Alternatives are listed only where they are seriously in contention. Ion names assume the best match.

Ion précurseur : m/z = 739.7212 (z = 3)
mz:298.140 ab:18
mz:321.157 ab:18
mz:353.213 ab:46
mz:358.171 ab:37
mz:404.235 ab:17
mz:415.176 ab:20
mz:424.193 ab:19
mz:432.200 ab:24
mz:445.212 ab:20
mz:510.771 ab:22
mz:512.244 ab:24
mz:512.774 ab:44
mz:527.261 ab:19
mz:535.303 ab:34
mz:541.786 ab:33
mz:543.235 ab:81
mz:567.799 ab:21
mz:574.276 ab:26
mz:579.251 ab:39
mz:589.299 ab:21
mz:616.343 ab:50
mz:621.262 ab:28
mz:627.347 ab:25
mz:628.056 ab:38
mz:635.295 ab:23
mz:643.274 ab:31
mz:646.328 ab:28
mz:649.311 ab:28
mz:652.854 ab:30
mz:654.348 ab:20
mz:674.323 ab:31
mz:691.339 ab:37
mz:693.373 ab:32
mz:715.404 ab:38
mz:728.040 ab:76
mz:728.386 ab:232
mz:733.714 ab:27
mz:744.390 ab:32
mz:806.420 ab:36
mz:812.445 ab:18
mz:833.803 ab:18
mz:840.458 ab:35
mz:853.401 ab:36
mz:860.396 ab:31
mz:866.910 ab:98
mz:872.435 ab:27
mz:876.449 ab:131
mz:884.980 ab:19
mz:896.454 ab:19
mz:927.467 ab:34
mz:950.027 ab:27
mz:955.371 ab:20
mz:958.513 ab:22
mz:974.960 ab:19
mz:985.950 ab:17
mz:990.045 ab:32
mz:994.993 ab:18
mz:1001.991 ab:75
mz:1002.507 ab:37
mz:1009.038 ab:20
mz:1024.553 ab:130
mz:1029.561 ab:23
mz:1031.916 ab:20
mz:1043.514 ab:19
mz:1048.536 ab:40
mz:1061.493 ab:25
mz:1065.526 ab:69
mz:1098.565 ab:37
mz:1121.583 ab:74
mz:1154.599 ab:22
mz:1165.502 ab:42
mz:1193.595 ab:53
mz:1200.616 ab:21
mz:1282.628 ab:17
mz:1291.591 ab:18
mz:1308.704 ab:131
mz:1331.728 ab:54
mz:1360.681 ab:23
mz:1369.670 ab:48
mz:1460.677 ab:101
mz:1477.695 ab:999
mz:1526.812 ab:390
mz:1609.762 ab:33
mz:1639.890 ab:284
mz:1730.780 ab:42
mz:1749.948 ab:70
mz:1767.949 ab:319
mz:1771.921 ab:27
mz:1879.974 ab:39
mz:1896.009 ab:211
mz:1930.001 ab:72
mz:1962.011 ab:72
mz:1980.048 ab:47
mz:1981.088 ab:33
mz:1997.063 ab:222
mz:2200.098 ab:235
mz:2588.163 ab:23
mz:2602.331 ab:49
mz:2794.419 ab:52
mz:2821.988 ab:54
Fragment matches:
840.458  y8
1024.553  y10 +PS
512.774  y10++
1308.704  y12 +RQ
728.386  y13++ +F
1526.812  y14 +A
1639.890  y15 +L
1767.949  y16 +Q
1896.009  y17 +Q
1997.063  y18 +T
691.339  b6
1193.595  b10
567.799  y11-H2O++
1749.948  y16-H2O
1980.048  y18-NH3
733.714  precursor-H2O+++
358.171  int TQQ
Ranked matches: {"GYTQQLAFRQPSSAFAAFVK": 0.90}
PTMs: none; Chemical formula: C103H153N27O28; Precursor mass error: +1.8 ppm; Intensity explained: 36%; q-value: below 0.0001; Organism: Homo sapiens; Observed mass: 2216.142 Da

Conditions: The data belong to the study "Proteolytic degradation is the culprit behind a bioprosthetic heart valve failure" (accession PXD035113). The sample under study is from Homo sapiens. Proteins were subjected to digestion with trypsin. Instrument of acquisition: maXis.